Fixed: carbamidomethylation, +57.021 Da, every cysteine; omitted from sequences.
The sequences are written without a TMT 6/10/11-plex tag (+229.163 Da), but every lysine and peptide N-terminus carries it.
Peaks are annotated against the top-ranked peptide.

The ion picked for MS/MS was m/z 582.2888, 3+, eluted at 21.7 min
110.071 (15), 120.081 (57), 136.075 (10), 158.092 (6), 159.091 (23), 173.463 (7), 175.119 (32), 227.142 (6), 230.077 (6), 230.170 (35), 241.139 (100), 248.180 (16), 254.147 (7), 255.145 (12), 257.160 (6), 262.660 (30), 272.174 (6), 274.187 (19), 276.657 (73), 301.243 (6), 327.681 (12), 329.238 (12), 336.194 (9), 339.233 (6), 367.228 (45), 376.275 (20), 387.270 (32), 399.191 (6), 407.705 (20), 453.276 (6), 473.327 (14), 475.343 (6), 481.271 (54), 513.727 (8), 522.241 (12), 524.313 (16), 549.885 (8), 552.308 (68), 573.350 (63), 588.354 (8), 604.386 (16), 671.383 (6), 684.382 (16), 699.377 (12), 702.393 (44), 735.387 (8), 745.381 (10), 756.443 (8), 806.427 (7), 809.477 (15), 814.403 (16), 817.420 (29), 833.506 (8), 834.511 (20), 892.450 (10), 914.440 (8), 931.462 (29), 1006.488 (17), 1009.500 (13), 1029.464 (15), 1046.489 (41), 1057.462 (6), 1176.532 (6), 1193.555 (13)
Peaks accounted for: y1 +R 175.119, y2 +V 274.187, y3 +I 387.270, y4 +W 573.350, y5 +E 702.393, y6 +D 817.420, y7 +N 931.462, y8 +D 1046.489, y9 +F 1193.555, b1 +H 367.228, b2 +N 481.271, b2^2 241.139, b3 +A 552.308, b3^2 276.657, b4 +F 699.377, b5 +D 814.403, b5^2 407.705, b7^2 +ND 522.241, y1-17 158.092, y2-17 257.160, y5-18 684.382, y7-17 914.440, y8-17 1029.464, y9-17 1176.532, b5-17^2 399.191, b7-17^2 513.727, a1 339.233, a2 453.276, a3 524.313, a4 671.383, int(DN) 230.077, immonium H 110.071, immonium F 120.081, immonium W 159.091, whole tag 230.170
Proposed sequence: HNAFDNDEWIVR - secure, 99%
Formula: C75[13C]4H114N21[15N]O23 | Share of listed intensity explained: 74% | Bond coverage: 11 of 11 | Protein: Glutamine amidotransferase domain-containing protein (CTHT_0035590, G0S6Z5) | Organism: Chaetomium thermophilum | Residues whose order the peaks leave open: none

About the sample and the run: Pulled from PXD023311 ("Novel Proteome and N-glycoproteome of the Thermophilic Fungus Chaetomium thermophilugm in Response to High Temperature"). Origin (species): Thermochaetoides thermophila. Mycelium ground in liquid nitrogen, phenol extraction, trypsin digestion, TMT-10plex labelling, high-pH reversed-phase fractionation; HILIC glycopeptide enrichment with PNGase F deglycosylation; nanoLC-MS/MS data-dependent acquisition on Orbitrap. Recorded for this sample: strain: CGMCC 3.17990; material: mycelium; medium: CCM medium; time: 3 days growth; temperature: 30, 50 and 55 °C mixed in one TMT set; fraction: 9. Peptides were produced with trypsin as the protease. Recorded with HCD fragmentation (instrument: Q Exactive Plus).